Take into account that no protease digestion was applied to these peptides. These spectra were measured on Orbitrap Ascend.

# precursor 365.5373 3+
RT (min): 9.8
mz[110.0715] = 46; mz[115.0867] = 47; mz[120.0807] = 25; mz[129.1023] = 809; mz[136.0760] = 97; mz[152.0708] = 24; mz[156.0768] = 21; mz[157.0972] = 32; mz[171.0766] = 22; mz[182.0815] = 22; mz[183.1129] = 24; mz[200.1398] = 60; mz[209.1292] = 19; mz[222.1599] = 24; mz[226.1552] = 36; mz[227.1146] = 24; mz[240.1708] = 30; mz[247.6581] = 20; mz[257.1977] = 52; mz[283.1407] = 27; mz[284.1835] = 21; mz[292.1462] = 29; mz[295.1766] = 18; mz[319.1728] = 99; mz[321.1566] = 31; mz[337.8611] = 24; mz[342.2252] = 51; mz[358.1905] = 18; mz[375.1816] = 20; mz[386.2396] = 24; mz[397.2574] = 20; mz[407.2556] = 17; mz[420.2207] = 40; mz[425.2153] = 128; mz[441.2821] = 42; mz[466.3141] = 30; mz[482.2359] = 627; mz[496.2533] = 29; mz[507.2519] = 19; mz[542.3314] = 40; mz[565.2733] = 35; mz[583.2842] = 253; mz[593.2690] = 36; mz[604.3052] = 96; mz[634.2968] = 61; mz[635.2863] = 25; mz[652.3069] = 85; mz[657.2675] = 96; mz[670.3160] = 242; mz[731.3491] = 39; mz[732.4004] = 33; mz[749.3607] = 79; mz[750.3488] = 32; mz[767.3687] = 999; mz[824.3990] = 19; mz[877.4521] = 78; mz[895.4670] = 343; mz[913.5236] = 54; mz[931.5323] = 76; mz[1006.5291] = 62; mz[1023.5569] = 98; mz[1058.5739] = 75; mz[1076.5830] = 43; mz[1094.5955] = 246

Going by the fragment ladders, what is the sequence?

For the precursor at m/z 365.5373 in charge state 3+, the neutral mass is 1093.590 Da.

Take water plus a proton (19.018) as the start and read the y series from the C-terminus:
y1 182.0815: +163.0637 = Y
y3 425.2153: +243.1338 = a gap that fits D + K, or R + S (order open)
y4 482.2359: +57.0206 = G
y5 583.2842: +101.0483 = T
y6 670.3160: +87.0318 = S
y7 767.3687: +97.0527 = P
y8 895.4670: +128.0983 = K
y9 1023.5569: +128.0899 = K
From the final y ion to the whole peptide (MH+): 71.04 = A

b series, read from the N-terminus, starting from a proton (1.007):
b2 200.1398: +199.1325 = a gap that fits A + K (order open)
b(n) 913.5236: +713.3838 = a stretch that the mass alone does not identify
Gap between the last b ion and the whole peptide (MH+, less water): 163.06 = Y

That gives AKKPSTG[243.1338]Y; these steps do not settle the rest.

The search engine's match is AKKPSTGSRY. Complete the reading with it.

243.1338 = SR (calculated 243.133)
Whole peptide: calculated 1093.588 Da, measured 1093.590.

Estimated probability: 99%
Labelled peaks: [(136.08, "immonium Y"), (182.08, "y1"), (183.11, "b2-NH3"), (200.14, "b2"), (226.16, "KP internal"), (247.66, "b5-H2O 2+"), (257.20, "KK internal"), (283.14, "y5-H2O 2+"), (292.15, "y5 2+"), (321.16, "y2-NH3"), (375.18, "y7-H2O 2+"), (425.22, "y3"), (441.28, "KKPS internal"), (482.24, "y4"), (565.27, "y5-H2O"), (583.28, "y5"), (652.31, "y6-H2O"), (670.32, "y6"), (749.36, "y7-H2O"), (750.35, "y7-NH3"), (767.37, "y7"), (877.45, "y8-H2O"), (895.47, "y8"), (913.52, "b9"), (1006.53, "y9-NH3"), (1023.56, "y9"), (1094.60, "prec")]